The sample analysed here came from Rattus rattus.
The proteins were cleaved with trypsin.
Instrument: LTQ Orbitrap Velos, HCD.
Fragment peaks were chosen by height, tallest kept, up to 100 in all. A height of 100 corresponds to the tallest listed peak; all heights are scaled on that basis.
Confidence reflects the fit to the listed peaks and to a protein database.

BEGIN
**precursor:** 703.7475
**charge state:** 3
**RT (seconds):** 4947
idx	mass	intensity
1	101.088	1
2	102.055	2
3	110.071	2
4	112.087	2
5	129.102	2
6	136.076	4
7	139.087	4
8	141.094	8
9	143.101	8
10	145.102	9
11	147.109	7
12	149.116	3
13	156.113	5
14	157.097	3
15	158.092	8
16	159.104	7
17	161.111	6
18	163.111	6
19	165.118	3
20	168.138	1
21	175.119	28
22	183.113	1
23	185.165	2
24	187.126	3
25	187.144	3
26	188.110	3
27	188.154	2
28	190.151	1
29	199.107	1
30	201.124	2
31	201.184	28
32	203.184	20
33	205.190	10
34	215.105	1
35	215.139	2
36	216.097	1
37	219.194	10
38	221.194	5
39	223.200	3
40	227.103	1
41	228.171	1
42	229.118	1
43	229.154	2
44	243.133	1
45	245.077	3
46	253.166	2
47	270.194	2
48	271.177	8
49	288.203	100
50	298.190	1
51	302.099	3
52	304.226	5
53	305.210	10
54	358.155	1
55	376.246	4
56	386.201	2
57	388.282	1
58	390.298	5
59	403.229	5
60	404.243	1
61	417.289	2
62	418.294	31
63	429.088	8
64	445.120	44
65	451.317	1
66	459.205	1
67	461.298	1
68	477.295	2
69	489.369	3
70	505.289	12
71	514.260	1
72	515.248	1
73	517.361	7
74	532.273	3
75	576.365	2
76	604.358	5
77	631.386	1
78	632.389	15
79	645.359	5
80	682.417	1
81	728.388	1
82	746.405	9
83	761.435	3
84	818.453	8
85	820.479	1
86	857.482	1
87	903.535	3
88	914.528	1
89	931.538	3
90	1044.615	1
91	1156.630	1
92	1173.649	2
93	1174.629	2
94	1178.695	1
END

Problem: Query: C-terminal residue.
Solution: Arginine, i.e. R.

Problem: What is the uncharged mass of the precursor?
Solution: Result 2108.221 Da; calc: (m/z − 1.00728) × 3.

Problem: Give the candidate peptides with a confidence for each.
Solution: [iTRAQ8plex]-LVDEGIK[iTRAQ8plex]TLEDLR (confidence 0.99)

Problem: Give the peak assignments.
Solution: 102.055 -> imm(E), 112.087 -> imm(R-NH3), 158.092 -> y1-NH3, 175.119 -> y1, 187.144 -> internal TL-CO, 201.124 -> internal DL-CO, 215.105 -> internal VD, 215.139 -> internal TL, 229.118 -> internal DL, 243.133 -> internal LE, 245.077 -> internal DE, 270.194 -> y2-H2O, 271.177 -> y2-NH3, 288.203 -> y2, 302.099 -> internal DEG, 305.210 -> tag ion, 358.155 -> internal LED, 386.201 -> y3-NH3, 390.298 -> a1, 403.229 -> y3, 418.294 -> b1, 459.205 -> internal TLED, 489.369 -> a2, 514.260 -> y4-H2O, 515.248 -> y4-NH3, 517.361 -> b2, 532.273 -> y4, 632.389 -> b3, 645.359 -> y5, 682.417 -> b7^2+, 728.388 -> y6-H2O, 746.405 -> y6, 761.435 -> b4, 818.453 -> b5, 903.535 -> a6, 931.538 -> b6, 1178.695 -> y7

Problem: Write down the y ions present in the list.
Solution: y1, y2, y3, y4, y5, y6 and y7.

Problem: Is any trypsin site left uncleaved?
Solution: Cleavage was missed after K7, for a total of 1.

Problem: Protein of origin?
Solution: DNA polymerase beta (Polb, P06766, Rattus norvegicus), residues 114 to 126.

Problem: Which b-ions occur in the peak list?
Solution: b1, b2, b3, b4, b5, b6 and b7.